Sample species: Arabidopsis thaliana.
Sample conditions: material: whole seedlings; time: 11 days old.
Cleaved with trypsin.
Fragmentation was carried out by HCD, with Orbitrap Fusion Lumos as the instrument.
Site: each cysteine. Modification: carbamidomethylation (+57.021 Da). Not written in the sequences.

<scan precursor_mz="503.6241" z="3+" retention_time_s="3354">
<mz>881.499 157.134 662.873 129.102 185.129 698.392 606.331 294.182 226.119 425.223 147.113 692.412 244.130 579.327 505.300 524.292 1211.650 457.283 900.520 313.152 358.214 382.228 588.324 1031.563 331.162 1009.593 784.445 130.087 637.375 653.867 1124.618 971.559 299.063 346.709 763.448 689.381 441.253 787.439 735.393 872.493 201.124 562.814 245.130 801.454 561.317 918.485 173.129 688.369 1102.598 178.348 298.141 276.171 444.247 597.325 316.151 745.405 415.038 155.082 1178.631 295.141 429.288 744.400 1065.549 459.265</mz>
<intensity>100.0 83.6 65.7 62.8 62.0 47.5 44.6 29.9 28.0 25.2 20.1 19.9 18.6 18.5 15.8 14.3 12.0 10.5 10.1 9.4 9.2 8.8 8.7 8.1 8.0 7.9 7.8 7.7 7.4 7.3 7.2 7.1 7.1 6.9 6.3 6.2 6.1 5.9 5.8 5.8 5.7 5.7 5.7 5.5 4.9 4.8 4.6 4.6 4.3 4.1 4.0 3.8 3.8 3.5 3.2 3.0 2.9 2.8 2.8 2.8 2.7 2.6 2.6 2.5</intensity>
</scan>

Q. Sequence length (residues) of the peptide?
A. Its length is 13 residues.

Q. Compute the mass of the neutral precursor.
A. 1507.850 Da, calculated as (m/z − 1.00728) × 3.

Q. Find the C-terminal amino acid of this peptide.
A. It is lysine (K).

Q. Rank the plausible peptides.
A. LALSDKPFLVMFK
Conf.: confident, 99%

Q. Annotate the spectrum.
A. 147.11 y1+, 294.18 y2+, 425.22 y3+, 524.29 y4+, 637.38 y5+, 784.45 y6+, 881.50 y7+, 441.25 y7++, 1009.59 y8+, 505.30 y8++, 1124.62 y9+, 562.81 y9++, 1211.65 y10+, 606.33 y10++, 662.87 y11++, 698.39 y12++, 185.13 b2+, 872.49 b8+, 129.10 y1-H2O+, 130.09 y1-NH3+, 276.17 y2-H2O+, 597.33 y10-H2O++, 653.87 y11-H2O++, 689.38 y12-H2O++, 157.13 a2+, 173.13 internal-LS-CO, 201.12 internal-LS, 244.13 internal-DK, 245.13 internal-PF, 298.14 internal-LSD-H2O, 313.15 internal-SDK-H2O, 316.15 internal-LSD, 331.16 internal-SDK, 358.21 internal-PFL, 444.25 internal-LSDK, 457.28 internal-PFLV, 588.32 internal-PFLVM, 735.39 internal-PFLVMF

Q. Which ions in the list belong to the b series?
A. b2 and b8.

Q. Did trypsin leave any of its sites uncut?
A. No, none.

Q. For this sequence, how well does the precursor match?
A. The error is +2.1 ppm, given a calculated m/z of 503.6230.

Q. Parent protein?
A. Kunitz trypsin inhibitor 4 (KTI4, Q8RXD5), residues 191 to 203; number of other genes with the same peptide: 3.